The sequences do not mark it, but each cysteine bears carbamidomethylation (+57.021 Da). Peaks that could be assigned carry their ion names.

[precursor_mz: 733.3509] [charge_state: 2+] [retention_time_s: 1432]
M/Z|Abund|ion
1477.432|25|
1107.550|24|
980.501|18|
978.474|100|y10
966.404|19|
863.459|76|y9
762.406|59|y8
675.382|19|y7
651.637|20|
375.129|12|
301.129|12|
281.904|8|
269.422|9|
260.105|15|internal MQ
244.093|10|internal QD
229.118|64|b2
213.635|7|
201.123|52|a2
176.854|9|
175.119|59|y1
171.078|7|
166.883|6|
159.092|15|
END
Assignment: VEMQDTSGTTAAVR
P(correct): 0.90
Modified residues: none; Elemental formula: C58H100N18O24S; Monoisotopic mass: 1464.6879 Da; Precursor mass error: -0.4 ppm; Bond coverage: 6 of 13; Measured neutral mass: 1464.687 Da

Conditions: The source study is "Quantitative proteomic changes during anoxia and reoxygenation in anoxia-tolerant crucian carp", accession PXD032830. Conditions of this sample: organism: Carassius carassius. Proteins were proteolysed with trypsin. Spectrometer: Q Exactive.